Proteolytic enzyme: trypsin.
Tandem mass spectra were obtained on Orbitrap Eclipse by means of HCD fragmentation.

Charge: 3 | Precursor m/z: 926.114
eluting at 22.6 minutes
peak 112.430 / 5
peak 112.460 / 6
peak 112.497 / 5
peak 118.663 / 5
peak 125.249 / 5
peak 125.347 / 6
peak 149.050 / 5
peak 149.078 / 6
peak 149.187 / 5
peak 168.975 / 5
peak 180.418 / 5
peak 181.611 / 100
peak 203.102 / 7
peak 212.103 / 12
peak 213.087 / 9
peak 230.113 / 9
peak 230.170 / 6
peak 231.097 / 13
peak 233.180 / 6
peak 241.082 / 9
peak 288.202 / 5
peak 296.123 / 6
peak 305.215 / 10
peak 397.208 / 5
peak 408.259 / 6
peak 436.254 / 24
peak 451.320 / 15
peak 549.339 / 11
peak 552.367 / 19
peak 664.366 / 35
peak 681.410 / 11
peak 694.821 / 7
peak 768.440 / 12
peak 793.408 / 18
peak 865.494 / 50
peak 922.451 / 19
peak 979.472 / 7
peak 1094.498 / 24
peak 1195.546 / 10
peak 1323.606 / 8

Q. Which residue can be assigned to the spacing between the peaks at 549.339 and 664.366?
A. That is a gap of 115.027, so it matches aspartate (D) (residue mass 115.027).

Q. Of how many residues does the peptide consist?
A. A total of 19 residues.

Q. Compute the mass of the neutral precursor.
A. Neutral mass = 3 × (m/z − 1.00728) = 2775.320 Da.

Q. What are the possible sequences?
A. (tmtpro)-MLDEEGDTQTEETQPSETK(tmtpro)
ID confidence: very high

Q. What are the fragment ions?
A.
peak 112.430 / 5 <?>
peak 112.460 / 6 <?>
peak 112.497 / 5 <?>
peak 118.663 / 5 <?>
peak 125.249 / 5 <?>
peak 125.347 / 6 <?>
peak 149.050 / 5 <?>
peak 149.078 / 6 <?>
peak 149.187 / 5 <?>
peak 168.975 / 5 <?>
peak 180.418 / 5 <?>
peak 181.611 / 100 <?>
peak 203.102 / 7 <TE-CO internal>
peak 212.103 / 12 <TQ-H2O internal>
peak 213.087 / 9 <TE-H2O internal>
peak 230.113 / 9 <TQ internal>
peak 230.170 / 6 <?>
peak 231.097 / 13 <TE internal>
peak 233.180 / 6 <?>
peak 241.082 / 9 <?>
peak 288.202 / 5 <?>
peak 296.123 / 6 <?>
peak 305.215 / 10 <whole tag>
peak 397.208 / 5 <?>
peak 408.259 / 6 <a1>
peak 436.254 / 24 <b1>
peak 451.320 / 15 <y1>
peak 549.339 / 11 <b2>
peak 552.367 / 19 <y2>
peak 664.366 / 35 <b3>
peak 681.410 / 11 <y3>
peak 694.821 / 7 <?>
peak 768.440 / 12 <y4>
peak 793.408 / 18 <b4>
peak 865.494 / 50 <y5>
peak 922.451 / 19 <b5>
peak 979.472 / 7 <b6>
peak 1094.498 / 24 <b7>
peak 1195.546 / 10 <b8>
peak 1323.606 / 8 <b9>

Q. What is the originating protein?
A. Eukaryotic translation initiation factor 2 subunit 2 (EIF2S2, P20042), residues 24 to 42.

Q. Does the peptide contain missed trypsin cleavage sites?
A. None.

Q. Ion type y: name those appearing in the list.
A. y1, y2, y3, y4 and y5.